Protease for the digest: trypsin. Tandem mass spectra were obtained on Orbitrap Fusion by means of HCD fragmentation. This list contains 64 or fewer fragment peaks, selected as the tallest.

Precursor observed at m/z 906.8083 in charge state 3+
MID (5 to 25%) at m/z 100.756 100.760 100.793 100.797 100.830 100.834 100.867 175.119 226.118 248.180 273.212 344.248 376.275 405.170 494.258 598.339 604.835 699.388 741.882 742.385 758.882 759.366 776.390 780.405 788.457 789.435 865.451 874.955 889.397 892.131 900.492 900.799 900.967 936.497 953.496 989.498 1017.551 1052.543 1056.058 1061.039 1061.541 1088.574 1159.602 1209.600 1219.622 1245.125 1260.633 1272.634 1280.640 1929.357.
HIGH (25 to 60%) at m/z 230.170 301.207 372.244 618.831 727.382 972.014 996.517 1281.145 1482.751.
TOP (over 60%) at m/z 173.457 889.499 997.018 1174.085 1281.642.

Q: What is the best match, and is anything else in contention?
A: (tmt)-AAPEEPQQRPPEAVAAAPAGTTSSR 99%

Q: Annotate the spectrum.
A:
m/z 175.119: y_1
m/z 226.118: PQ internal
m/z 230.170: tag ion
m/z 273.212: a_1
m/z 301.207: b_1
m/z 344.248: a_2
m/z 372.244: b_2
m/z 494.258: PPEAV internal
m/z 598.339: b_4
m/z 618.831: b_9^2+
m/z 699.388: a_5
m/z 727.382: b_5
m/z 741.882: y_16^2+
m/z 742.385: y_16^2+ isotope
m/z 759.366: y_8-17
m/z 776.390: y_8
m/z 780.405: b_12^2+
m/z 865.451: b_14^2+
m/z 874.955: y_18-18^2+
m/z 900.799: prec-18^3+
m/z 936.497: b_16^2+
m/z 972.014: b_17^2+
m/z 989.498: y_11
m/z 996.517: y_20^2+
m/z 997.018: y_20^2+ isotope
m/z 1056.058: b_19^2+
m/z 1061.039: y_21^2+
m/z 1061.541: y_21^2+ isotope
m/z 1088.574: y_12
m/z 1159.602: y_13
m/z 1174.085: y_23^2+
m/z 1209.600: y_24^2+
m/z 1219.622: b_9-17
m/z 1482.751: y_16

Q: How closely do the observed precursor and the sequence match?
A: The theoretical value, m/z 906.8051, yields a relative error of +3.5 ppm.